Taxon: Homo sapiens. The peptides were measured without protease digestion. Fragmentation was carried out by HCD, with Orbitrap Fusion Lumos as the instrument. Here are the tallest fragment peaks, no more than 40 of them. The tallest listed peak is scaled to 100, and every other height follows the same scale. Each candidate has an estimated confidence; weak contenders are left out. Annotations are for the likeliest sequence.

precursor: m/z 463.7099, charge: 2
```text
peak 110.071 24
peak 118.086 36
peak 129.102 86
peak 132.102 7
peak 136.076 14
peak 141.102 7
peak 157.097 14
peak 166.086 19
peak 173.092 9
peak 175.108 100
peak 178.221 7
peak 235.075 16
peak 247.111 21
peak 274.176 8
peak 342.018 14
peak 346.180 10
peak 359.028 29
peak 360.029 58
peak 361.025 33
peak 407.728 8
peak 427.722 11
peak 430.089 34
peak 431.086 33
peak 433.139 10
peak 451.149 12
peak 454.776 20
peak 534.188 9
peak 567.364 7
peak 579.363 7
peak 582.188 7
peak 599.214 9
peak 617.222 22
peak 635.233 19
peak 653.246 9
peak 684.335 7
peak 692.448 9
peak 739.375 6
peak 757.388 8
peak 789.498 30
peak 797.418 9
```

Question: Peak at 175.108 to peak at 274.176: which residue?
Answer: Measured gap 99.068 versus residue mass 99.068: a match to valine (V).

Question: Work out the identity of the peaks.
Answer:
mz,ion
118.086,y1 +V
175.108,y2 +G
274.176,y3 +V
235.075,b2 +SM[+15.9949]
451.149,b4 +SE
653.246,b6 +TT
157.097,y2-H2O
433.139,b4-H2O
534.188,b5-H2O
635.233,b6-H2O

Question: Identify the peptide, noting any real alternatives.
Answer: SM[+15.9949]SETTVGV [0.99]

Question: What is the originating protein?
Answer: Scavenger receptor cysteine-rich type 1 protein M130 (CD163, Q86VB7), residues 854 to 862.

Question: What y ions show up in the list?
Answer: y1, y2 and y3.

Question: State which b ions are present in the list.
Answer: b2, b4 and b6.

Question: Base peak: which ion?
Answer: m/z 175.108 is y2: the last 2 residues (GV), charge 1+.